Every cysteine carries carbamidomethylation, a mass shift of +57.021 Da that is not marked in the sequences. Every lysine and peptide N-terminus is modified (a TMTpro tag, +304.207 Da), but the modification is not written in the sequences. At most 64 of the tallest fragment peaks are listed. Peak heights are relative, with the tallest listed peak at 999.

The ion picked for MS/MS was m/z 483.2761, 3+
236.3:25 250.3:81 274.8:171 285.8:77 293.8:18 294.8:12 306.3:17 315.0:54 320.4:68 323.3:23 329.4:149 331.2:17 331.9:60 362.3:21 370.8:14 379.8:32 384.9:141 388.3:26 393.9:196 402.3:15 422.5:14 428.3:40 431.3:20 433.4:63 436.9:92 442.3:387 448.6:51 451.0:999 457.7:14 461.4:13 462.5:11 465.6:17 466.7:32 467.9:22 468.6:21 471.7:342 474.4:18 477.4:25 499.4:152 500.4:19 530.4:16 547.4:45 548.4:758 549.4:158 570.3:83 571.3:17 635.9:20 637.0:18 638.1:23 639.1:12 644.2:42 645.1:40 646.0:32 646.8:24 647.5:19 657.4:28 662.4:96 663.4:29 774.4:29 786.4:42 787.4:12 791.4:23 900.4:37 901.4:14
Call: GHASENPK
Estimated confidence: confident
Modified residues: only the fixed ones
Chemical formula: C50[13C]14H104N14[15N]4O19
Monoisotopic mass: 1446.8076 Da
Precursor mass error: -0.8 ppm
Backbone bonds with an ion: 6 of 7
Cleavage: one end was not made by the enzyme
Annotation:
250.3,b2^2+
274.8,y2^2+
329.4,b4^2+
362.3,b1
384.9,b5-H2O^2+
393.9,b5^2+
433.4,y1-H2O
451.0,b6^2+
499.4,b7^2+ or b2
548.4,y2
549.4,y2 13C
570.3,b3
571.3,b3 13C
657.4,b4
662.4,y3
663.4,y3 13C
774.4,y4-NH3
786.4,b5
787.4,b5 13C
791.4,y4
900.4,b6
901.4,b6 13C

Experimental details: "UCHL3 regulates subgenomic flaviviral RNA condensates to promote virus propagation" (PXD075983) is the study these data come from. The specimen is from Homo sapiens. The sample: strain: HEK293; material: streptavidin pulldown of cell lysate; extract: biotinylated proteins (BASU proximity labelling, streptavidin enrichment); mixed conditions: ZIKV sfRNA-BoxB or control RNA motif, Zika virus or mock infection. Cleaved with trypsin. Acquired on Q Exactive HF with CID. Low-resolution MS/MS; allow 0.5 m/z on fragment masses.